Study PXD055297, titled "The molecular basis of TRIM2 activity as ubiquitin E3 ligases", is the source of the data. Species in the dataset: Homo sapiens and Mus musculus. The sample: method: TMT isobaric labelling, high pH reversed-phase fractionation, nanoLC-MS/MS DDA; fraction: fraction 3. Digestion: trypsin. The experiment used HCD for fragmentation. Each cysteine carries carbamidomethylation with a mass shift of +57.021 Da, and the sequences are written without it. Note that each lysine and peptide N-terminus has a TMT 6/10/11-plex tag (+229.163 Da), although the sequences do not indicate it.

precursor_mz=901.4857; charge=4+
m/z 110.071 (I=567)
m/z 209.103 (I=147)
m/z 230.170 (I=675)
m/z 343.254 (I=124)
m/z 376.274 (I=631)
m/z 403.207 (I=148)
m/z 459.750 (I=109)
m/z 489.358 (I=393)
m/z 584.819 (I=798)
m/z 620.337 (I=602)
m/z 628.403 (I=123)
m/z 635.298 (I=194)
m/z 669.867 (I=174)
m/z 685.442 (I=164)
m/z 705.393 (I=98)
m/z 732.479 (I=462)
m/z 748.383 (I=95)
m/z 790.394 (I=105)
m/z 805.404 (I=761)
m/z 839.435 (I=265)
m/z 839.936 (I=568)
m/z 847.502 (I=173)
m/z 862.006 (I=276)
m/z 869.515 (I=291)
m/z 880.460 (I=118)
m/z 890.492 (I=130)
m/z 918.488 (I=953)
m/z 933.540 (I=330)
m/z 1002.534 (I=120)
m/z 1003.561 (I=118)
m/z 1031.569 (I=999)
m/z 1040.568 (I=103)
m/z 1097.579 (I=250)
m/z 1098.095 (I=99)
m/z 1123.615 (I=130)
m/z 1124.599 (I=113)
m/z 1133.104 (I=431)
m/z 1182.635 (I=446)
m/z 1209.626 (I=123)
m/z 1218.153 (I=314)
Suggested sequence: SCGTIGLIHAVANNQDKLEFEDGSVLK [good]
Mods: only the fixed ones; Formula: C149[13C]12H263N38[15N]3O49S; Theoretical neutral mass: 3601.9383 Da; Precursor error: -6.8 ppm; Source protein: Ubiquitin carboxyl-terminal hydrolase isozyme L1 (Uchl1, Q9R0P9); Residues: 89-115; Organism: Mus musculus; Measured neutral mass: 3601.914 Da; Specificity: one end was not made by the enzyme
Interpreted peaks:
376.27 → y1
489.36 → y2
732.48 → y5
847.50 → y6
1123.62 → y8
862.01 → y11²⁺
1040.57 → y14²⁺
1097.58 → y15²⁺
1133.10 → y16²⁺
1182.64 → y17²⁺
1218.15 → y18²⁺
635.30 → b4
748.38 → b5
805.40 → b6
918.49 → b7
1031.57 → b8
584.82 → b9²⁺
620.34 → b10²⁺
669.87 → b11²⁺
705.39 → b12²⁺
1124.60 → y16-NH3²⁺
890.49 → a7
209.10 → HA internal
110.07 → Imm-H
230.17 → tag ion